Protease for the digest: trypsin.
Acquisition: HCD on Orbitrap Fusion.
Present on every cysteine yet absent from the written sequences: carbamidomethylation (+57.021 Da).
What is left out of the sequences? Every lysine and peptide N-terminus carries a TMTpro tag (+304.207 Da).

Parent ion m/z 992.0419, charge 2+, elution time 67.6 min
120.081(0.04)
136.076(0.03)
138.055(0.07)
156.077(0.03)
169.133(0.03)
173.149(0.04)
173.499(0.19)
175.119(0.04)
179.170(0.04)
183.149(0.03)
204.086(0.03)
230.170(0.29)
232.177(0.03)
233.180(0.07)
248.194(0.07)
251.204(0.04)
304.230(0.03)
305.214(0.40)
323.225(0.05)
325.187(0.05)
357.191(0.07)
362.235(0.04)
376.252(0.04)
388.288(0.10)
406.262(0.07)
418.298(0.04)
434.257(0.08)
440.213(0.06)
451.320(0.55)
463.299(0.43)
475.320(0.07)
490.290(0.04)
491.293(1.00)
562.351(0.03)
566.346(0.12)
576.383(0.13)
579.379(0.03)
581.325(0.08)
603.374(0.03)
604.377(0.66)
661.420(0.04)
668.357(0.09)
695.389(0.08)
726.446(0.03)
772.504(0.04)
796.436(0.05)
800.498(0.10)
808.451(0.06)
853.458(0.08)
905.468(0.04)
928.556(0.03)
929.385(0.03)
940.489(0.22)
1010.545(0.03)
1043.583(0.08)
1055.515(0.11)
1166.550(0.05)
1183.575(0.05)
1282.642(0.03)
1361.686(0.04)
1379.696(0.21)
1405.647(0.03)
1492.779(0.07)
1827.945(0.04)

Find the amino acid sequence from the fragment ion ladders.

The neutral mass of the precursor (m/z 992.0419, 2+) is 1982.069 Da.

y ladder, read from the C-terminal end, beginning with water plus a proton (19.018):
y1 451.320: +432.302 = K(+304.21)
y2 566.346: +115.026 = D
y3 695.389: +129.043 = E
y4 796.436: +101.047 = T
y5 853.458: +57.022 = G
y6 940.489: +87.031 = S
y7 1055.515: +115.026 = D
y8 1183.575: +128.060 = Q
y9 1282.642: +99.067 = V
y10 1379.696: +97.054 = P
y11 1492.779: +113.083 = L/I
Intact peptide (MH+) less the final y ion: 490.30 = W with the terminal +304.21

b fragments, read from the N-terminus, starting with one proton (1.007):
b1 491.293: +490.286 = W with the terminal +304.21
b2 604.377: +113.084 = L/I
b4 800.498: +196.121 = a gap consistent with P + V
b5 928.556: +128.058 = Q
b6 1043.583: +115.027 = D

WLPVQDSGTEDK, calculated mass 1982.061 Da, is the peptide that was matched. The ladders do not distinguish L from I.

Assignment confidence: 0.90
What each peak is: 451.320 y1 | 566.346 y2 | 695.389 y3 | 796.436 y4 | 853.458 y5 | 940.489 y6 | 1055.515 y7 | 1183.575 y8 | 1282.642 y9 | 1379.696 y10 | 1492.779 y11 | 491.293 b1 | 604.377 b2 | 800.498 b4 | 928.556 b5 | 1043.583 b6 | 1166.550 y8-NH3 | 1361.686 y10-H2O | 463.299 a1 | 576.383 a2 | 772.504 a4 | 325.187 int. PVQ | 440.213 int. PVQD | 305.214 cleaved tag